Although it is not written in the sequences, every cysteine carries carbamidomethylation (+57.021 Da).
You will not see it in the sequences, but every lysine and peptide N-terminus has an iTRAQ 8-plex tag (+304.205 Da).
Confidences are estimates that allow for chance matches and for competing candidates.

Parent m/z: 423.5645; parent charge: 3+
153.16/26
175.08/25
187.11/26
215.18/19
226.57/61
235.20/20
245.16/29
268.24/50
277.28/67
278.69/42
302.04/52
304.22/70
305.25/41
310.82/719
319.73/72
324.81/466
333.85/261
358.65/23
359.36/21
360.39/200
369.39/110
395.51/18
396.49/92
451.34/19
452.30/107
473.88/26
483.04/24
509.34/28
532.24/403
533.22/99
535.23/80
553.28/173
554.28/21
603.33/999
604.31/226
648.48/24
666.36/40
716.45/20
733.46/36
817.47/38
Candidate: M(ox)TLADIER
Match confidence: high
Modified residues: oxidation on M1
Monoisotopic mass: 1267.6749 Da
Intensity explained: 60%
Protein match: Electrogenic aspartate/glutamate antiporter SLC25A13, mitochondrial (Slc25a13, F1LZW6)
Peak labels: y1+ at 175.08, y2+ at 304.22, b3++ at 333.85, y6++ at 358.65, b4-H2O++ at 360.39, b4++ at 369.39, b1+ at 452.30, y4+ at 532.24, y4+ M+1 at 533.22, b2-H2O+ at 535.23, b2+ at 553.28, b2+ M+1 at 554.28, y5+ at 603.33, y5+ M+1 at 604.31, b3-H2O+ at 648.48, b3+ at 666.36, y6+ at 716.45, y7+ at 817.47

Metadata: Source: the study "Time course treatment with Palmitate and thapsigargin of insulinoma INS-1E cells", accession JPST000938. Biological source: Rattus rattus. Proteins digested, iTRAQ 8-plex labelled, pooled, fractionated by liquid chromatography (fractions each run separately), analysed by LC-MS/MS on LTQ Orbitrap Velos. Recorded for this sample: material: INS-1E insulinoma cells; strain: INS-1E. Digest: trypsin. Fragmentation was carried out by CID, with LTQ Orbitrap Velos as the instrument. Fragments were measured at unit resolution, so match them within 0.5 m/z.